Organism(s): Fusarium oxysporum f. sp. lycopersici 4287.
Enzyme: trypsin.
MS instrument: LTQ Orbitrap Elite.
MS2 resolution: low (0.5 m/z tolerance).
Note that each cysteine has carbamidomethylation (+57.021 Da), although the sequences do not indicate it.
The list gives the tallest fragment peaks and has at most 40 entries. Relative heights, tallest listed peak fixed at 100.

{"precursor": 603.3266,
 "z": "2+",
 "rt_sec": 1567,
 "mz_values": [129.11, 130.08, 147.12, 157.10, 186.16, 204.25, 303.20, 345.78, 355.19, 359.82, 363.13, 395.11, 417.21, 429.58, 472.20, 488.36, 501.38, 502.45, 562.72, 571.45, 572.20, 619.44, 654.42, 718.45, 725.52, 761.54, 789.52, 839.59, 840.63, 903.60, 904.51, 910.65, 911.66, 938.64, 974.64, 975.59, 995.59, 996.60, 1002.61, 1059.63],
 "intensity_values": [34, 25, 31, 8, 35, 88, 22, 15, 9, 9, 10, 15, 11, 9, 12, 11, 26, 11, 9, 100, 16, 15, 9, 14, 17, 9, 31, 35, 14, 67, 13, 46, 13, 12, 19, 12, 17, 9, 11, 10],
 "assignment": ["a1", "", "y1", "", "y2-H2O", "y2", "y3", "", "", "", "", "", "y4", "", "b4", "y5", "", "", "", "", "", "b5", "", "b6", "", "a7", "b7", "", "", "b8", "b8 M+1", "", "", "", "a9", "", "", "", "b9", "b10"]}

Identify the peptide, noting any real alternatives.
RPAM[Oxidation]FVANVGK
Reliability: 99%

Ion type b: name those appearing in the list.
b4, b5, b6, b7, b8, b9 and b10.

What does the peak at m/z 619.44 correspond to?
m/z 619.44 = b5; the first 5 residues (RPAMF), charge 1+.